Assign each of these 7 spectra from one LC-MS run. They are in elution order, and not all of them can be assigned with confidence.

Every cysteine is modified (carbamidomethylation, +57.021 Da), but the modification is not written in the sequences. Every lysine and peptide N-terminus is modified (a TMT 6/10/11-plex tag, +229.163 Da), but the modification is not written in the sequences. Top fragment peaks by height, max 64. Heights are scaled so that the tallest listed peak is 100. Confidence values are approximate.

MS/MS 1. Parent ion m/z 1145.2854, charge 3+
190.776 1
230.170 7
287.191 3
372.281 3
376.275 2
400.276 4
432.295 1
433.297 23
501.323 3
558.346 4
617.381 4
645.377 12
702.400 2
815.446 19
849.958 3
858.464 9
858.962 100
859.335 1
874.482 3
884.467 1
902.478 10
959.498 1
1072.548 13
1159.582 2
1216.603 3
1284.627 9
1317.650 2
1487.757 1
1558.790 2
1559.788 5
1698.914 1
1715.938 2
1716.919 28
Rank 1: GQQMLARCPKSAETNIDQDINNLK selected as M+2 (about even, 40%)
Identified fragments: {"230.170": "cleaved tag", "287.191": "b1", "376.275": "y1", "645.377": "int(KSAE)", "849.958": "b11-NH3++", "858.464": "b6", "858.962": "y13++", "902.478": "y14++", "1698.914": "b11-NH3", "1715.938": "b11", "1716.919": "y13"}

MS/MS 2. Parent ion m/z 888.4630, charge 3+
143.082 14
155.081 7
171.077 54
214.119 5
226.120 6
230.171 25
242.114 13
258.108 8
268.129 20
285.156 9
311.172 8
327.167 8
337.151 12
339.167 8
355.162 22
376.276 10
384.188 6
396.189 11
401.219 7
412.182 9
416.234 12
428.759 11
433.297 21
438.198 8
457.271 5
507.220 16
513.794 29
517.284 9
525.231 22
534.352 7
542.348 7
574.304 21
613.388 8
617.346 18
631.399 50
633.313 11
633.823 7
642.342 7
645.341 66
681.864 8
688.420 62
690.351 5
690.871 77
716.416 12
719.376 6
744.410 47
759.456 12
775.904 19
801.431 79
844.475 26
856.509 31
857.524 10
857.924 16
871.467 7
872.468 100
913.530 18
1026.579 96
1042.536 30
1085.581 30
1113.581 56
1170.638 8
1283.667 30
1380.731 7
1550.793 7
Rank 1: GETGAVGAP[+15.9949]GAP[+15.9949]GPP[+15.9949]GSP[+15.9949]GPAGPTGK (more likely than not, 75%)
Identified fragments: {"143.082": "int(P[+15.9949]G-CO)", "155.081": "int(GP)", "171.077": "int(P[+15.9949]G)", "226.120": "int(GPA)", "230.171": "cleaved tag", "242.114": "int(GAP[+15.9949])", "258.108": "int(P[+15.9949]GS)", "268.129": "int(P[+15.9949]GP)", "285.156": "int(GAVG)", "327.167": "int(AGPT)", "339.167": "int(AP[+15.9949]GP)", "355.162": "int(P[+15.9949]GAP[+15.9949])", "376.276": "y1", "396.189": "int(P[+15.9949]GPAG)", "412.182": "int(P[+15.9949]GAP[+15.9949]G)", "416.234": "b2", "428.759": "y7++", "433.297": "y2", "438.198": "int(P[+15.9949]GPP[+15.9949]G)", "457.271": "y8++", "513.794": "y9++", "517.284": "b3", "525.231": "int(P[+15.9949]GPP[+15.9949]GS)", "574.304": "b4", "613.388": "y4-H2O", "617.346": "a5", "631.399": "y4", "642.342": "y12++", "645.341": "b5", "681.864": "y13-H2O++", "688.420": "y5", "690.871": "y13++", "716.416": "a6", "719.376": "y14++", "744.410": "b6", "759.456": "y6", "775.904": "y15++", "801.431": "b7", "844.475": "a8", "856.509": "y7", "872.468": "b8", "913.530": "y8", "1026.579": "y9", "1042.536": "b10", "1085.581": "a11", "1113.581": "b11", "1170.638": "y11", "1380.731": "y13"}

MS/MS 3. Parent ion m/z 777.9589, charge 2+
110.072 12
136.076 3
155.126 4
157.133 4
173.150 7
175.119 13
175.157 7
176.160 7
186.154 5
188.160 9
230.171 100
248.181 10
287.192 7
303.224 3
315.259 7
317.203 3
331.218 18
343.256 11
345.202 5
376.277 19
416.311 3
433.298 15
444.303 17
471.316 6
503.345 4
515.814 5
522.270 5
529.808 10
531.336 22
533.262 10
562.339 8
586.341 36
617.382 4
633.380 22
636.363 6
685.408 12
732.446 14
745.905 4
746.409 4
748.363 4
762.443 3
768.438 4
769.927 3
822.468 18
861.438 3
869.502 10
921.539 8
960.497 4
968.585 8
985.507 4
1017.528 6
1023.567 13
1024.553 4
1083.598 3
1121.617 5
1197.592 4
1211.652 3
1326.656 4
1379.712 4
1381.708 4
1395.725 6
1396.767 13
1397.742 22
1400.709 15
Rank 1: LQDVHVAEGK selected as M+1 (almost certain, 99%)
Modified residues: only the fixed ones
Protein: Myosin light chain kinase, smooth muscle (MYLK, Q15746)
Identified fragments: {"110.072": "Imm-H", "230.171": "cleaved tag", "315.259": "a1", "343.256": "b1", "376.277": "y1", "433.298": "y2", "471.316": "b2", "562.339": "y3", "586.341": "b3", "633.380": "y4", "685.408": "b4", "732.446": "y5", "822.468": "b5", "869.502": "y6", "921.539": "b6", "968.585": "y7", "1083.598": "y8", "1121.617": "b8", "1211.652": "y9"}

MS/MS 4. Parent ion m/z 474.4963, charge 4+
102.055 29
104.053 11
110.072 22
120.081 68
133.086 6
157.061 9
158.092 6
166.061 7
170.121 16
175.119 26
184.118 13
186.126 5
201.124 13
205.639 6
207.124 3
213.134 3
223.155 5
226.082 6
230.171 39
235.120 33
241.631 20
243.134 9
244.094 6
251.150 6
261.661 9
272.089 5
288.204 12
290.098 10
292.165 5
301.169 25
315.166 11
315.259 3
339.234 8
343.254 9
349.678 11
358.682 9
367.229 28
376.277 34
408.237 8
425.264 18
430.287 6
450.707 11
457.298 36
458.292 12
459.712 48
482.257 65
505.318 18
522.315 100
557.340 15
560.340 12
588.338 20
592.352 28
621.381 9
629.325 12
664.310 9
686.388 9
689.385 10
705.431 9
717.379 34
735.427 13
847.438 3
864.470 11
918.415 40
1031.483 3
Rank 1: HDFSSDLENVPHLR (almost certain, 99%)
Modified residues: only the fixed ones
Protein: Prolargin (PRELP, P51888)
Identified fragments: {"102.055": "Imm-E", "110.072": "Imm-H", "120.081": "Imm-F", "158.092": "y1-NH3", "175.119": "y1", "184.118": "b1++", "207.124": "int(PH-CO)", "213.134": "y3++", "223.155": "int(HL-CO)", "226.082": "int(EN-H2O)", "230.171": "cleaved tag", "235.120": "int(PH)", "241.631": "b2++", "243.134": "int(LE)", "244.094": "int(EN)", "251.150": "int(HL)", "261.661": "y4++", "272.089": "int(SSD-H2O)", "288.204": "y2", "290.098": "int(SSD)", "315.166": "b3++", "339.234": "a1", "349.678": "b4-H2O++", "358.682": "b4++", "367.229": "b1", "408.237": "y3-NH3", "425.264": "y3", "450.707": "b6-H2O++", "459.712": "b6++", "482.257": "b2", "522.315": "y4", "621.381": "y5", "629.325": "b3", "735.427": "y6", "847.438": "y7-NH3", "864.470": "y7", "918.415": "b6"}

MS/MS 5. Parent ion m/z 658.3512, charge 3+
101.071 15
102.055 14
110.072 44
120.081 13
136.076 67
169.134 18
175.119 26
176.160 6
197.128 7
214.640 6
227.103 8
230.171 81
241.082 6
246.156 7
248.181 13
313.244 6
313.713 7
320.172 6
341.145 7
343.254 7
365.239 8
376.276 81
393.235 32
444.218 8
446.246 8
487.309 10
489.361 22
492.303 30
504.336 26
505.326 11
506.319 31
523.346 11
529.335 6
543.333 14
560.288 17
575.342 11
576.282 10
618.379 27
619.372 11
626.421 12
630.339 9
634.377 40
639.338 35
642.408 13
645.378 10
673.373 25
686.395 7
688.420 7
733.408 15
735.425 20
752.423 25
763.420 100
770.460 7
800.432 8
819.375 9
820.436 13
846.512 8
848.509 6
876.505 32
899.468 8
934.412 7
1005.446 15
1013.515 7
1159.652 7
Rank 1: YLQEIYNSN[+0.9840]NQK (highly likely, 85%); alternatively YLQEIYNSNN[+0.9840]QK (less likely, 10%)
The fragments leave the site open.
Modified residues: deamidation on N9
Protein: Fibrinogen gamma chain (FGG, P02679)
Identified fragments (best match): {"101.071": "Imm-Q", "102.055": "Imm-E", "136.076": "Imm-Y", "230.171": "cleaved tag", "365.239": "a1", "376.276": "y1", "393.235": "b1", "487.309": "y2-NH3", "504.336": "y2", "506.319": "b2", "618.379": "y3", "634.377": "b3", "733.408": "y4", "735.425": "a4", "763.420": "b4", "820.436": "y5", "848.509": "a5", "876.505": "b5"}

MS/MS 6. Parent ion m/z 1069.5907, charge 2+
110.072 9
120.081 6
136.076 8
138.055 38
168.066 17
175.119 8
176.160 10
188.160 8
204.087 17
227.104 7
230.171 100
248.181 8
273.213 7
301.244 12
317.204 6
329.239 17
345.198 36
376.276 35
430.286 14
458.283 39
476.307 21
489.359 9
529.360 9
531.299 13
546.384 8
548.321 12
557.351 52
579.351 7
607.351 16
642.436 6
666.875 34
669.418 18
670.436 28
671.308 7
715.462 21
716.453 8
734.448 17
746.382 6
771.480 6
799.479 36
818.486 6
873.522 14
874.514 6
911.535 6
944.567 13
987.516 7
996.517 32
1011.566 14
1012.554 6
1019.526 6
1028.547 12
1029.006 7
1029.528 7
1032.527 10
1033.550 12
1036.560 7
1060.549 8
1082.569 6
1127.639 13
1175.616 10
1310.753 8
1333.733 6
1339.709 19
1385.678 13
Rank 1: DLVIEPDVKPAFSSY (almost certain, 99%)
Modified residues: only the fixed ones
Protein: Titin (TTN, Q8WZ42)
Identified fragments: {"120.081": "Imm-F", "136.076": "Imm-Y", "230.171": "cleaved tag", "317.204": "a1", "345.198": "b1", "430.286": "a2", "458.283": "b2", "529.360": "a3", "557.351": "b3", "669.418": "int(PDVK)", "670.436": "b4", "671.308": "y6", "734.448": "b9++", "771.480": "a5", "799.479": "b5", "818.486": "b11++", "1011.566": "b7", "1127.639": "y8", "1339.709": "y10"}

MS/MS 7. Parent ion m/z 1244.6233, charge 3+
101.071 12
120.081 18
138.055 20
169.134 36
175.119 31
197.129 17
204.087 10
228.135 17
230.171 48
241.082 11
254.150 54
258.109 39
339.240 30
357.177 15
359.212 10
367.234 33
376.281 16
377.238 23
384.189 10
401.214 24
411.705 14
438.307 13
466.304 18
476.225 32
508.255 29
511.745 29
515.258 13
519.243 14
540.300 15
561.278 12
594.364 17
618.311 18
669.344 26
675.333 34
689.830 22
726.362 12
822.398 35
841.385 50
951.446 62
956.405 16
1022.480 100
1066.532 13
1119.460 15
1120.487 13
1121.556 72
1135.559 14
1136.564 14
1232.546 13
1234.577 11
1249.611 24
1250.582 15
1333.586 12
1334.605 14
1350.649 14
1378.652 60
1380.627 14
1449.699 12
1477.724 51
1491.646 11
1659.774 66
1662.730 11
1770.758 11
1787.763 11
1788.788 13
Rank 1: ECVGFEAVQEVPVGLVQPASATLYDYYNPER selected as M+2 (highly likely, 95%)
Modified residues: only the fixed ones
Identified fragments: {"101.071": "Imm-Q", "120.081": "Imm-F", "169.134": "int(VP-CO)", "175.119": "y1", "197.129": "int(VP)", "228.135": "int(VQ)", "230.171": "cleaved tag", "254.150": "int(PVG)", "258.109": "int(QE)", "357.177": "int(VQE)", "359.212": "b1", "367.234": "int(PVGL)", "384.189": "y3-NH3", "401.214": "y3", "466.304": "int(PVGLV)", "515.258": "y4", "519.243": "b2", "594.364": "int(PVGLVQ)", "618.311": "b3", "675.333": "b4", "822.398": "b5", "841.385": "y6", "951.446": "b6", "956.405": "y7", "1022.480": "b7", "1119.460": "y8", "1121.556": "b8", "1232.546": "y9", "1249.611": "b9", "1333.586": "y10", "1350.649": "a10", "1378.652": "b10", "1477.724": "b11", "1659.774": "y14"}

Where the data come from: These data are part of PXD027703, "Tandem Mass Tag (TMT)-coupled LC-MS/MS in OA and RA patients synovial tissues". The biological material was derived from Homo sapiens. Quantitative proteomics comparing synovial tissue from rheumatoid arthritis and osteoarthritis patients undergoing joint replacement. Patient samples were pooled into three groups per disease, TMT-labelled, combined into one multiplex and fractionated by high pH reversed phase; each run is one fraction of the mixed sample. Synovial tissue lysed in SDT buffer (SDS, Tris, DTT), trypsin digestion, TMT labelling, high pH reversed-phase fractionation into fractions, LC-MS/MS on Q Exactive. Conditions of this sample: run type: fraction series; material: synovial tissue; mixed groups: rheumatoid arthritis pools and osteoarthritis pools; extract: high pH reversed-phase peptide fraction. The proteins had been digested by trypsin. The spectra come from Q Exactive, and fragmentation was by HCD.